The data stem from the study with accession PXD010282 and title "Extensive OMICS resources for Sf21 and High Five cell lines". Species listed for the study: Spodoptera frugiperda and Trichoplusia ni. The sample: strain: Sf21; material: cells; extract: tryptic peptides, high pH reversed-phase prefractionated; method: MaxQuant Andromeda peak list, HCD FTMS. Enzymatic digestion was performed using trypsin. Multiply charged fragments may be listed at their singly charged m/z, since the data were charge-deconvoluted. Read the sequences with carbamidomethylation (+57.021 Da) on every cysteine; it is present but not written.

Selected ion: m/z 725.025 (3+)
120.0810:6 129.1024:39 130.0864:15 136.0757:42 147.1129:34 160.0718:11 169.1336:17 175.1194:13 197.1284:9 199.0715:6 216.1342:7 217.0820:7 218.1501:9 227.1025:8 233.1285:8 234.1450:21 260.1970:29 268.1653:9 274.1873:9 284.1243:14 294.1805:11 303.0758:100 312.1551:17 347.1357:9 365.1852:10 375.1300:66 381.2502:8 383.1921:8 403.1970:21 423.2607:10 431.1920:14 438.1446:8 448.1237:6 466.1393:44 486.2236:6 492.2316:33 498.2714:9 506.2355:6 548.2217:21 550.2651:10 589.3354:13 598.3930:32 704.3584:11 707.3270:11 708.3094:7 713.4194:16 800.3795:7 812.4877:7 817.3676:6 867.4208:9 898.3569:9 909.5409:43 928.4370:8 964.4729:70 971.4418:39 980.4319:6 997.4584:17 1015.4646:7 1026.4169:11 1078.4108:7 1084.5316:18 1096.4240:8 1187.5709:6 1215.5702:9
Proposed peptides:
#1 KSEESQQSSEGSPVDPVAIAK [90%]
PTMs: none
Molecular formula: C90H149N25O37
Explained intensity: 19%
Observed mass: 2172.053 Da
Fragment annotation: 129.10 y(1)-H2O, 130.09 y(1)-NH3, 147.11 y(1), 216.13 b(2), 218.15 y(2), 598.39 y(6), 713.42 y(7), 812.49 y(8), 817.37 b(7), 909.54 y(9)